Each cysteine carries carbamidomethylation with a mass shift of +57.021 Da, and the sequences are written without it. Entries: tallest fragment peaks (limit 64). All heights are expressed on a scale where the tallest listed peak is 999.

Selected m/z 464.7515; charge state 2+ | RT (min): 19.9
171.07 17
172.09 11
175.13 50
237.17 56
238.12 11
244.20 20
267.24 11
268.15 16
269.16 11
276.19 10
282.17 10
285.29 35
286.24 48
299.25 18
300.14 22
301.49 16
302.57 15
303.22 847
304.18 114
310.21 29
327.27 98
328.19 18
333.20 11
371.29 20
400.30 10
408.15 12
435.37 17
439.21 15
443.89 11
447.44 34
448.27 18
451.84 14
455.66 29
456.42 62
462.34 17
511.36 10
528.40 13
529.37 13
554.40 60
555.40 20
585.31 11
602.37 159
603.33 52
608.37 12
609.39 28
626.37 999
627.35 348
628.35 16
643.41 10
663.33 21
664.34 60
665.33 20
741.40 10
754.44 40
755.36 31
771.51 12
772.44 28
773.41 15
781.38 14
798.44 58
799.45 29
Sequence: LGRPSDQR
Probability correct: 99%
Mods: none; Precursor error: -0.2 ppm; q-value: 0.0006; Residues whose order the peaks leave open: L1-R3, P4-D6
Peak annotations:
626.37  b_6+
303.22  y_2+
627.35  b_6+ M+1
602.37  y_5+
327.27  b_3+
798.44  y_7-NH3+
603.33  y_5+ M+1
175.13  y_1+
286.24  y_2-NH3+
754.44  b_7+
285.29  y_2-H2O+
310.21  b_3-NH3+
799.45  y_7-NH3+ M+1
609.39  b_6-NH3+

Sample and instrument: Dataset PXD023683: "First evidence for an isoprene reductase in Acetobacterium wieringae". Conditions of this sample: organism: enrichment culture (Acetobacterium wieringae and Comamonas sp.); material: cells; medium: H2/bicarbonate minimal medium; treatment: isoprene; time: 10 days. Digestion enzyme: trypsin. The spectra come from Orbitrap Fusion Lumos, and fragmentation was by HCD. Fragment tolerance: 0.5 m/z.